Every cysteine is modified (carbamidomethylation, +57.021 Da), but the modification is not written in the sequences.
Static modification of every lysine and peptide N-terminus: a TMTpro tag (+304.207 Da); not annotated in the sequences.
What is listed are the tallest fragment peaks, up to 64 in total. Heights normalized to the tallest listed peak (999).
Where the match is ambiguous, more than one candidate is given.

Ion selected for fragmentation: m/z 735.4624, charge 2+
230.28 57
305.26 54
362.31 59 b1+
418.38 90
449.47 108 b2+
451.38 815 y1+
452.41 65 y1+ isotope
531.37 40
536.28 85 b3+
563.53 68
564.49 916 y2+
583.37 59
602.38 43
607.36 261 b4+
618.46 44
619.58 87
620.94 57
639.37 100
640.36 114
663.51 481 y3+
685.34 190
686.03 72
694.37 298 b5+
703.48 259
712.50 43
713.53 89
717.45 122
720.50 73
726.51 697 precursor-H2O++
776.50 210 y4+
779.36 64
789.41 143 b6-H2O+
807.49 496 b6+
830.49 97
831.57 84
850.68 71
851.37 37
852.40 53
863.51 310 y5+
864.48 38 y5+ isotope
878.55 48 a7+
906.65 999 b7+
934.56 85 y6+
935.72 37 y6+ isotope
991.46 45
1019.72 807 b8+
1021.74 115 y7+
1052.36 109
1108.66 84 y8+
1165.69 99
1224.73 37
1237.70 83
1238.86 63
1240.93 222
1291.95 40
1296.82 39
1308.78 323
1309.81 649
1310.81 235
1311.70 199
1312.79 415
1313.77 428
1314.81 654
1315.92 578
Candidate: GSSASLVLK (99%)
Formula: C53[13C]14H118N12[15N]4O19 | Monoisotopic mass: 1468.9110 Da | Precursor mass error: -0.5 ppm | Bonds covered: 8 of 8 | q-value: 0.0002 | Protein: Solute carrier family 25 member 3 (SLC25A3, Q00325) | Residues: 296-304

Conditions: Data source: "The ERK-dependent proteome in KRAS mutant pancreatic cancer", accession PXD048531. Sampled organism(s): Homo sapiens. Recorded for this sample: material: cultured cells; health: pancreatic ductal adenocarcinoma (KRAS mutant); extract: total peptides (global proteome); multiplexed conditions: SCH772984 1 uM vs vehicle (DMSO), 1 h and 24 h; fraction: 16. Protein cleavage by trypsin. Fragmentation: CID; instrument: Orbitrap Fusion Lumos. Fragment tolerance: 0.5 m/z.